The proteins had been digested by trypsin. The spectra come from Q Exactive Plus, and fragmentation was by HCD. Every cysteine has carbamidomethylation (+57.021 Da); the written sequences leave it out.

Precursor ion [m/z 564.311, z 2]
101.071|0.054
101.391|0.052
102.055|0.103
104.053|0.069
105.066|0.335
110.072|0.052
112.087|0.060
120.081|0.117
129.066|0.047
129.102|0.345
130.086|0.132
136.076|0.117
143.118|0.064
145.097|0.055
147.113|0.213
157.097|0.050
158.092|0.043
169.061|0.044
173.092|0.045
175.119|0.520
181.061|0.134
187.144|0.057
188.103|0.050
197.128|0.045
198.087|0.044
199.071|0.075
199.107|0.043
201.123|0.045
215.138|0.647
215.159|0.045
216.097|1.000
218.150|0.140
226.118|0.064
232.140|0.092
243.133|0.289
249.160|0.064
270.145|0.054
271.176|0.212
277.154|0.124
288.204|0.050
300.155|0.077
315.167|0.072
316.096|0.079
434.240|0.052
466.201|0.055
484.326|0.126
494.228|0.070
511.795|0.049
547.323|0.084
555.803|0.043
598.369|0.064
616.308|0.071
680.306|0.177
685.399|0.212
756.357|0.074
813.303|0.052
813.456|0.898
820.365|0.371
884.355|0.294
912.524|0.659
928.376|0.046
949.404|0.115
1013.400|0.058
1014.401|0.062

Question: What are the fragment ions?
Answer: y1 +R at 175.119 | y2 +I at 288.204 | y4 +PV at 484.326 | y5 +N at 598.369 | y6 +S at 685.399 | y8 +GA at 813.456 | y9 +V at 912.524 | b2 +SQ at 216.097 | b3 +V at 315.167 | y1-NH3 at 158.092 | y2-NH3 at 271.176 | y10-H2O^2+ at 511.795 | b2-H2O at 198.087 | b2-NH3 at 199.071 | a2 at 188.103 | p-NH3^2+ at 555.803 | int GA at 129.066 | int VG-CO at 129.102 | int VG at 157.097 | int PV at 197.128 | imm Q at 101.071 | imm R-NH3 at 112.087

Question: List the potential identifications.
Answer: {"SQVGASNPVIR": "firm"}

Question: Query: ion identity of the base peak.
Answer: Assignment for m/z 216.097: b2, i.e. the first 2 residues (SQ), charge 1+.

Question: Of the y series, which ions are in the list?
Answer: y1, y2, y4, y5, y6, y8 and y9.